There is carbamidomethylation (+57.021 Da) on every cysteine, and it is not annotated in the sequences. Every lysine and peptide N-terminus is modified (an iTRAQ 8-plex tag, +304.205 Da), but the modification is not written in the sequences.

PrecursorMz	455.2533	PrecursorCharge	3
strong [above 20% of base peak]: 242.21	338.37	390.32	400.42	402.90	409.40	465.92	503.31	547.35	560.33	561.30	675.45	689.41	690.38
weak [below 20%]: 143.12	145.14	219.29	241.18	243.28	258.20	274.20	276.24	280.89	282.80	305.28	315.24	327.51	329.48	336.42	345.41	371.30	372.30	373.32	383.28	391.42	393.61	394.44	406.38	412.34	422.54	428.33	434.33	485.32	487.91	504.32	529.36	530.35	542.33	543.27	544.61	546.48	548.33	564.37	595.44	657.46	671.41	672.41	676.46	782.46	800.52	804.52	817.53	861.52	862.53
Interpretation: EIQEGLNTR - high, 99%
Elemental formula: C50[13C]7H98N17[15N]O20; Error: -2.1 ppm; Bond coverage: 8 of 8; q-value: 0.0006; Residues whose order the peaks leave open: none
Peaks accounted for: {"y(2)-H2O": 258.20, "b(2)++": 274.20, "y(2)": 276.24, "y(5)++": 280.89, "b(3)++": 338.37, "y(6)++": 345.41, "y(3)": 390.32, "y(3) 13C": 391.42, "y(7)-H2O++": 400.42, "b(4)++": 402.90, "a(1)": 406.38, "y(7)++": 409.40, "b(1)": 434.33, "y(8)++": 465.92, "y(4)-H2O": 485.32, "b(6)++": 487.91, "y(4)": 503.31, "y(4) 13C": 504.32, "b(2)-H2O": 529.36, "y(5)-H2O": 542.33, "y(5)-H2O 13C": 543.27, "b(2)": 547.35, "b(2) 13C": 548.33, "y(5)": 560.33, "y(5) 13C": 561.30, "b(8)++": 595.44, "b(3)-H2O": 657.46, "y(6)-H2O": 671.41, "b(3)": 675.45, "b(3) 13C": 676.46, "y(6)": 689.41, "y(6) 13C": 690.38, "b(4)": 804.52, "y(7)": 817.53, "b(5)": 861.52, "b(5) 13C": 862.53}

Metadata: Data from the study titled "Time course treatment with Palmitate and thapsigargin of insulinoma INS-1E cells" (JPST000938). The sample was taken from Rattus rattus. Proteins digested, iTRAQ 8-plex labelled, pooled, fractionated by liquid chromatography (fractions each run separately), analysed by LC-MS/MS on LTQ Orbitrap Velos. Conditions of this sample: material: INS-1E insulinoma cells; strain: INS-1E. The proteins underwent trypsin digestion. Measured on LTQ Orbitrap Velos (CID). Expect fragment mass errors of up to 0.5 m/z.